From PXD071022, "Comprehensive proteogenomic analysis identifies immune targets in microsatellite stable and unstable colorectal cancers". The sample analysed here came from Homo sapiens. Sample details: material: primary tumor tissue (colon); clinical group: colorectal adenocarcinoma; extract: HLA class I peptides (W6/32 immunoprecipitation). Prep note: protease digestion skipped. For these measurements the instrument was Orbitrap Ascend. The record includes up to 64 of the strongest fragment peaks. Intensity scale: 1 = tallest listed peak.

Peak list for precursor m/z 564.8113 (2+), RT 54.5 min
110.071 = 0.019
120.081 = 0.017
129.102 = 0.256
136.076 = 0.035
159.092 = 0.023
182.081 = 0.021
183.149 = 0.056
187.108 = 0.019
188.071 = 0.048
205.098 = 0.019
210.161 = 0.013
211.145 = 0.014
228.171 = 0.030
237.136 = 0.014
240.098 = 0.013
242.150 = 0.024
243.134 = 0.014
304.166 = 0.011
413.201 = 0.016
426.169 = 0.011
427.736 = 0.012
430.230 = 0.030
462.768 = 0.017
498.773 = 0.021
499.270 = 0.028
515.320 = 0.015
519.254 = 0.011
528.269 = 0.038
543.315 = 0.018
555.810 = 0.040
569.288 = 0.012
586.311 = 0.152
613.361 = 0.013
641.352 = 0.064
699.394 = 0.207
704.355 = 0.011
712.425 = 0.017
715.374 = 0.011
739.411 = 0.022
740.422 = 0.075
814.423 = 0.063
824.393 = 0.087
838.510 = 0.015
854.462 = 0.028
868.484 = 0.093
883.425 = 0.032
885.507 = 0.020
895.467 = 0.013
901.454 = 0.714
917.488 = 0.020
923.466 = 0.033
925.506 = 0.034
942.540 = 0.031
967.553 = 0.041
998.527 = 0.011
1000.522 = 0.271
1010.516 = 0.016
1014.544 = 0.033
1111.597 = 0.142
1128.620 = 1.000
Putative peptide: KVSDLPRQW [0.99]
Modifications: none; Molecular formula: C51H81N15O14; Share of listed intensity explained: 63%; Bonds covered: 6 of 8; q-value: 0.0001; From protein: CD177 antigen (CD177, Q8N6Q3); Position in protein: 34-42; Measured neutral mass: 1127.608 Da; Stretches of unproven order: P6-Q8
Fragment assignments: 159.092 Imm-W, 205.098 y1, 210.161 b2-H2O, 211.145 b2-NH3, 228.171 b2, 413.201 b4-NH3, 430.230 b4, 462.768 b8++, 515.320 a5, 543.315 b5, 555.810 p-H2O++, 569.288 y4-NH3, 586.311 y4, 699.394 y5, 814.423 y6, 901.454 y7, 1000.522 y8, 1128.620 p